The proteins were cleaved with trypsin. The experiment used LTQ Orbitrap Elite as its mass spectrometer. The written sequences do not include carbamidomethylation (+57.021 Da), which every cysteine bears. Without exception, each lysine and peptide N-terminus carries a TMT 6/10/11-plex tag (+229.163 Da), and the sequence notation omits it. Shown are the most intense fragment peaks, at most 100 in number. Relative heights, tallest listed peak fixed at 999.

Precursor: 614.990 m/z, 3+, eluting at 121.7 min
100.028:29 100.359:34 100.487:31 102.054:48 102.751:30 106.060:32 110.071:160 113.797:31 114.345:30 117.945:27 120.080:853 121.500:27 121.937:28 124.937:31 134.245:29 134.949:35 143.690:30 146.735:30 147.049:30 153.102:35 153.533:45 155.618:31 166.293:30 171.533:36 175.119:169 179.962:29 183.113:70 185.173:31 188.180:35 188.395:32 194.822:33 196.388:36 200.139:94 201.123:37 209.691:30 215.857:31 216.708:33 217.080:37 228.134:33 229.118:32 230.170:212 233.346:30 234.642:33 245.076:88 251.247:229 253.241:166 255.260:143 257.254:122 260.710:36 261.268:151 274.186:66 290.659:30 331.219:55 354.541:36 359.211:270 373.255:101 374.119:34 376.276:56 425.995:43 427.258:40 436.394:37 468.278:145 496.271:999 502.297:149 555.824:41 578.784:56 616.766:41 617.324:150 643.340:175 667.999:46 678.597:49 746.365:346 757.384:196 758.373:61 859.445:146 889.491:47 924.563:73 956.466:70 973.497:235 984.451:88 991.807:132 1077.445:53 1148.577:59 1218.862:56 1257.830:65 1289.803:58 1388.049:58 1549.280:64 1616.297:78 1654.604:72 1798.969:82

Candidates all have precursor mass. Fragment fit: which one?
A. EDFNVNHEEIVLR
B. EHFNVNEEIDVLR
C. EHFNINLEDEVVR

Which one? C, EHFNINLEDEVVR.

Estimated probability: 99%
What each peak is:
y(1) 175.119
y(2) 274.186
y(3) 373.255
y(4) 502.297
y(5) 617.324
y(6) 746.365
y(7) 859.445
y(8) 973.497
b(1) 359.211
b(2) 496.271
b(3) 643.340
b(4) 757.384
y(8)-NH3 956.466
a(1) 331.219
a(2) 468.278
int NI-CO 200.139
int EV-CO 201.123
int ED-CO 217.080
int NI 228.134
int EV 229.118
int ED 245.076
int EDE 374.119
immonium E 102.054
immonium H 110.071
immonium F 120.080
cleaved tag 230.170